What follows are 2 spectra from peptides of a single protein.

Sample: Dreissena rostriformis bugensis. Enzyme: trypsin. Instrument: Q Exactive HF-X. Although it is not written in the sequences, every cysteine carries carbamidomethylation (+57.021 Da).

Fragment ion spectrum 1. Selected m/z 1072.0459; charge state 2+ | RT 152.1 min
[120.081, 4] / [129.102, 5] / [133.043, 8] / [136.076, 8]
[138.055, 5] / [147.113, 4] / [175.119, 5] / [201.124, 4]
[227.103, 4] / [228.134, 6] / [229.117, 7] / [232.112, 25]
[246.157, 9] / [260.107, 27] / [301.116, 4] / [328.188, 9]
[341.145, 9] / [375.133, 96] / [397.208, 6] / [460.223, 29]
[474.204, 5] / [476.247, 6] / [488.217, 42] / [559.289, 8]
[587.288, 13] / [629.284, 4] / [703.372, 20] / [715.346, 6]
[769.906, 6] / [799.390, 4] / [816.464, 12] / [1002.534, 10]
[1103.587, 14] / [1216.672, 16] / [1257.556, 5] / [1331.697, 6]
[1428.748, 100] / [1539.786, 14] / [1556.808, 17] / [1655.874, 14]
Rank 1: CVDIVQPDITWLGGITEAR (99%)
Explained peaks:
133.043 → a1
175.119 → y1
201.124 → internal DI-CO
228.134 → internal VQ
229.117 → internal DI
232.112 → a2
246.157 → y2
260.107 → b2
328.188 → internal VDI
341.145 → internal QPD
375.133 → b3
460.223 → a4
476.247 → y4
488.217 → b4
559.289 → a5
587.288 → b5
703.372 → y7
715.346 → b6
769.906 → y14-H2O^2+
816.464 → y8
1002.534 → y9
1103.587 → y10
1216.672 → y11
1331.697 → y12
1428.748 → y13
1539.786 → y14-NH3
1556.808 → y14
1655.874 → y15

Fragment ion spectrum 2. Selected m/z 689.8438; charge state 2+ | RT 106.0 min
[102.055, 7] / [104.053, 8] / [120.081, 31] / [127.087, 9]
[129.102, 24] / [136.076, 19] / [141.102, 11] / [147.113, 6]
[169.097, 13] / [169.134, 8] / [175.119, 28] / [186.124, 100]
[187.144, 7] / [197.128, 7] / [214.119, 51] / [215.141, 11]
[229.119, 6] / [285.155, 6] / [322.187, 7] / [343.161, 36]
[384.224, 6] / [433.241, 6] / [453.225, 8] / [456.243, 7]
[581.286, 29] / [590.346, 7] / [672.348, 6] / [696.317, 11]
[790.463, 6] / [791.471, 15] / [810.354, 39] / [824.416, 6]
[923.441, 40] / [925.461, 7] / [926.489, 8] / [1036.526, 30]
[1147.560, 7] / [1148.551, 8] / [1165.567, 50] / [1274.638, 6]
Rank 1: NVELLNDQMFR (99%)
Explained peaks:
102.055 → E immonium
104.053 → M immonium
120.081 → F immonium
175.119 → y1
186.124 → a2
214.119 → b2
229.119 → internal VE
322.187 → y2
343.161 → b3
453.225 → y3
456.243 → b4
581.286 → y4
696.317 → y5
810.354 → y6
923.441 → y7
1036.526 → y8
1147.560 → y9-H2O
1148.551 → y9-NH3
1165.567 → y9

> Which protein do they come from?
Mandelate racemase/muconate lactonizing enzyme C-terminal domain-containing protein (DPMN_032299, A0A9D4M4F7, Dreissena polymorpha).

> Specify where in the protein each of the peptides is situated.
NVELLNDQMFR (110-120), CVDIVQPDITWLGGITEAR (295-313).

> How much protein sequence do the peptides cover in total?
In residues: 30 of 427, or 7%.